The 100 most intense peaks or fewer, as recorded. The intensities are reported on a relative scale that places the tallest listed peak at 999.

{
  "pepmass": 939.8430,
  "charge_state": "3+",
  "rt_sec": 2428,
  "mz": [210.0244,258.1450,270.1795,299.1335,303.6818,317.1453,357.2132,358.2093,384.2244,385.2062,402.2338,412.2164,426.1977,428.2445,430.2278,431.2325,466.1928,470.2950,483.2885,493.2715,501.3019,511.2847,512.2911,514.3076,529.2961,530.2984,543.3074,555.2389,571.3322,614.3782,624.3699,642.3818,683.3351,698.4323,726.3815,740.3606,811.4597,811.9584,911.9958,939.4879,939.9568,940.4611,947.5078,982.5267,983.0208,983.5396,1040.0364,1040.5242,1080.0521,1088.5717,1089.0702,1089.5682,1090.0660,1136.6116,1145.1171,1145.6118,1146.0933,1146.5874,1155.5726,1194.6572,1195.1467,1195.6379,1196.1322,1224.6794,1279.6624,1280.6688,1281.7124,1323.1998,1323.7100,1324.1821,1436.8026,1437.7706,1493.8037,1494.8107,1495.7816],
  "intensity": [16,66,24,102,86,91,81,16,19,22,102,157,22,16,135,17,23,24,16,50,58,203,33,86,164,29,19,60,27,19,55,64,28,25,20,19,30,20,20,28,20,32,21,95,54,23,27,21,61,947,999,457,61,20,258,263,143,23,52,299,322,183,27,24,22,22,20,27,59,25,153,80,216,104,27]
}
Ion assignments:
- 514.3076: y5
- 698.4323: y7
- 1281.7124: y12
- 1493.8037: y14
- 811.4597: y15++
- 982.5267: y19++
- 1040.0364: y20++
- 1088.5717: y21++
- 1145.1171: y22++
- 1194.6572: y23++
- 1323.1998: y26++
- 317.1453: b4
- 430.2278: b5
- 529.2961: b6
- 642.3818: b7
- 1080.0521: y21-NH3++
- 1136.6116: y22-NH3++
- 299.1335: b4-H2O
- 412.2164: b5-H2O
- 511.2847: b6-H2O
- 624.3699: b7-H2O
- 402.2338: a5
- 501.3019: a6
- 258.1450: int(EK)
- 270.1795: int(GIV)
- 357.2132: int(SGIV)
- 426.1977: int(PDAAA)
- 555.2389: int(PDAAAE)
- 431.2325: b5 isotope
- 512.2911: b6-H2O isotope
- 530.2984: b6 isotope
- 811.9584: y15++ isotope
- 983.0208: y19++ isotope
- 1089.0702: y21++ isotope
- 1089.5682: y21++ 2nd isotope
- 1090.0660: y21++ 3rd isotope
- 1145.6118: y22++ isotope
- 1323.7100: y26++ isotope
- 1494.8107: y14 isotope
Top candidate: TASGIVIPDAAAEKPDQGE(cam)VLAIGPGKR
Certainty: 0.25
Not ruled out: TASGIVIPDAAAEKPD(cam)QGEVLAIGPGKR - 0.05; TASGIVIPDAAAEKPDQGEVLAIGPGK(cam)R - 0.05; none of these - 0.65
Localization is not certain.
Neutral mass: 2816.507 Da

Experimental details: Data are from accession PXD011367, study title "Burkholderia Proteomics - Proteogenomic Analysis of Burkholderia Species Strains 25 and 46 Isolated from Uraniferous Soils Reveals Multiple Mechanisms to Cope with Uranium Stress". Sample source (organism): Burkholderia sp. H5.7(2011). The sample: strain: SRS-46; genome: SAMN08567954; material: cells; treatment: untreated (no uranium); dose: 0 µM uranium; time: 1 day; medium: 4 M medium with 0.04% yeast extract. Proteins were digested with trypsin. Acquired on Q Exactive.